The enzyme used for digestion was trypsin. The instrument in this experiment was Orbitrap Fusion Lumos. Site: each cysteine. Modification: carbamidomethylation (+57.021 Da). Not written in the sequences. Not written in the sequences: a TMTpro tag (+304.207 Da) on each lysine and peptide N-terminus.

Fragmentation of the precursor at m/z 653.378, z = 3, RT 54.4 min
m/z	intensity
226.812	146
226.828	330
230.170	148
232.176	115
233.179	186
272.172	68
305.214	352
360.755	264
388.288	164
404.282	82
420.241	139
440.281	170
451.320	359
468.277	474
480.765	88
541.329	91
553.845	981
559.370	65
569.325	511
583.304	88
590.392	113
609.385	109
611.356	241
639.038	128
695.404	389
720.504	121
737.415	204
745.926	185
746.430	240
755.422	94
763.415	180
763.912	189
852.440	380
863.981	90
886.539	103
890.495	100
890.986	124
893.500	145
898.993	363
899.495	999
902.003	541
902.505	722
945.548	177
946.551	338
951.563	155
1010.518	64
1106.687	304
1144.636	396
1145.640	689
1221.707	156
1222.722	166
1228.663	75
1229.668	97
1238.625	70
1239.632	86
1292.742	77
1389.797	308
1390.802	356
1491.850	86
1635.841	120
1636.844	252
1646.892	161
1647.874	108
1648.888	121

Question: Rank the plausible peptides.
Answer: YTPAN[Deamidated]GTVELRK (confidence 99%)

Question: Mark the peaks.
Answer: 451.320 y1 | 720.504 y3 | 360.755 y3^2 | 1106.687 y7 | 553.845 y7^2 | 1221.707 y8 | 611.356 y8^2 | 1292.742 y9 | 1389.797 y10 | 695.404 y10^2 | 745.926 y11^2 | 468.277 b1 | 569.325 b2 | 737.415 b4 | 852.440 b5 | 1010.518 b7 | 1238.625 b9 | 590.392 y2-NH3 | 440.281 a1 | 541.329 a2 | 305.214 tag ion | 746.430 y11^2 M+1 | 1239.632 b9 M+1 | 1390.802 y10 M+1

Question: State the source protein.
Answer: Aspartate aminotransferase (aspC, Q6MQ59), residues 64 to 75.